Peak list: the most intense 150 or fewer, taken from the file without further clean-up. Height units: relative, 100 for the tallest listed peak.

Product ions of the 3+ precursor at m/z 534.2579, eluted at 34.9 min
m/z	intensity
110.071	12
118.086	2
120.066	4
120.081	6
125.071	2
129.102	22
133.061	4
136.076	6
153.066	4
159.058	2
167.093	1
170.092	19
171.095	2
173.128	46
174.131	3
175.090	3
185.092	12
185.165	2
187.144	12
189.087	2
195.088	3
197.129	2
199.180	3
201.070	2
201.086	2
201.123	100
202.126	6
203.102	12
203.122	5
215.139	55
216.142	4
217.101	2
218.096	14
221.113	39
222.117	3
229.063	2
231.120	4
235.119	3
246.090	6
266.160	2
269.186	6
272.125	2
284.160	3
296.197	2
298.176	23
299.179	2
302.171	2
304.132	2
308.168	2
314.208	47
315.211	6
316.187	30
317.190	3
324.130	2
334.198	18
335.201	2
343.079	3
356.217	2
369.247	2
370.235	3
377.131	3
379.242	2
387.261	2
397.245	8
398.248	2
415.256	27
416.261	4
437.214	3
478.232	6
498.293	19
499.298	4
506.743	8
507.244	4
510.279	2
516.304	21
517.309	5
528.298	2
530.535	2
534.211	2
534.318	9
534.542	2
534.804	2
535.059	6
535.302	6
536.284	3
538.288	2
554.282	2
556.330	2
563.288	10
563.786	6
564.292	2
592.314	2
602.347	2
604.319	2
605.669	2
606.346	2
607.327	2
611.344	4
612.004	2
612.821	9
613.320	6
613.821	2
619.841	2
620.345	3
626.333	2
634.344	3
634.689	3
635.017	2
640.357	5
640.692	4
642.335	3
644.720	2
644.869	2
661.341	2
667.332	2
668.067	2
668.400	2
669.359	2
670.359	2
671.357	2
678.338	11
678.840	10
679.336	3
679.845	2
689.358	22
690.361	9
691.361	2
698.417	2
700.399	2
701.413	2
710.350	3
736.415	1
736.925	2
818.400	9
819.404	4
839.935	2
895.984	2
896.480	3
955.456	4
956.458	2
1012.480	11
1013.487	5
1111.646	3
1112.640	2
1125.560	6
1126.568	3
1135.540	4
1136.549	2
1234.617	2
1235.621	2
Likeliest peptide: NMMVLGHEPRQTTS (confidence 99%)
PTMs: none
Formula: C65H109N21O22S2
Calculated mass: 1599.7497 Da
Error: +1.3 ppm
Share of listed intensity explained: 20%
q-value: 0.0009
Protein: 26S proteasome non-ATPase regulatory subunit 14 (PSMD14, O00487)
Species: Homo sapiens
Fragment annotation: 689.358: y6 | 218.096: a2 | 110.071: H immonium | 1012.480: y9 | 678.338: y12++ | 563.288: y10++ | 678.840: y12++ isotope | 612.821: y11++ | 818.400: y7 | 690.361: y6 isotope | 506.743: y9++ | 246.090: b2 | 478.232: y8++ | 563.786: y10++ isotope | 613.320: y11++ isotope | 1125.560: y10 | 1013.487: y9 isotope | 507.244: y9++ isotope | 955.456: y8 | 819.404: y7 isotope | 679.336: y12++ 2nd isotope | 1126.568: y10 isotope | 377.131: b3 | 229.063: b2-NH3 | 691.361: y6 2nd isotope | 189.087: y2-H2O | 613.821: y11++ 2nd isotope | 564.292: y10++ 2nd isotope | 554.282: y10-H2O++ | 956.458: y8 isotope

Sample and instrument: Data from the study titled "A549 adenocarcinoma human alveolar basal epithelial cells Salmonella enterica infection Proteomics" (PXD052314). The study's record names Escherichia coli and Homo sapiens. Recorded for this sample: strain: A549; material: cells. Sample preparation did not include digestion with a protease. Instrument: Orbitrap Exploris 480, HCD.